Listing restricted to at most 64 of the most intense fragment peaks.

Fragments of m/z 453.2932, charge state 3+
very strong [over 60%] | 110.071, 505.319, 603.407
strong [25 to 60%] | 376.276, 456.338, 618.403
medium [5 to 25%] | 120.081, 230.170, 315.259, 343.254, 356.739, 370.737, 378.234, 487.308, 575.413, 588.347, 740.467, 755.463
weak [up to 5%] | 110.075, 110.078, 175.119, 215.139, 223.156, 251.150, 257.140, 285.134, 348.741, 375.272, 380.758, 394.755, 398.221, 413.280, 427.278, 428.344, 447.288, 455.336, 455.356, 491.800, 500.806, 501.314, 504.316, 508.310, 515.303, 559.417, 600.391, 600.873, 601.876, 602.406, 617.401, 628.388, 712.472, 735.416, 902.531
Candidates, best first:
1) [+229.1629]-IIFHLEK[+229.1629] (99%)
Modified residues: a TMT 6/10/11-plex tag on the N-terminus and a TMT 6/10/11-plex tag on K7
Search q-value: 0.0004
Source protein: Cilia- and flagella-associated protein 58 (CFAP58, Q5T655)
Location: 434-440
Observed mass: 1356.858 Da
Labelled peaks: Imm-H (110.071) | Imm-F (120.081) | internal-HL-CO (223.156) | cleaved tag (230.170) | internal-HL (251.150) | internal-FH-CO (257.140) | internal-FH (285.134) | a1+ (315.259) | b1+ (343.254) | b4++ (370.737) | y1+ (376.276) | y4++ (378.234) | internal-IFH (398.221) | b5++ (427.278) | a2+ (428.344) | parent-H2O+++ (447.288) | b2+ (456.338) | y2-H2O+ (487.308) | b6++ (491.800) | y2+ (505.319) | y6++ (508.310) | a3+ (575.413) | y3-H2O+ (600.391) | b3+ (603.407) | y3+ (618.403) | a4+ (712.472) | b4+ (740.467) | y4+ (755.463) | y5+ (902.531)

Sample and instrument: Biological source: Homo sapiens. Sample conditions: material: sperm from semen; clinical group: normal. Digested with trypsin. Fragment spectra were generated by HCD and measured on Orbitrap Fusion.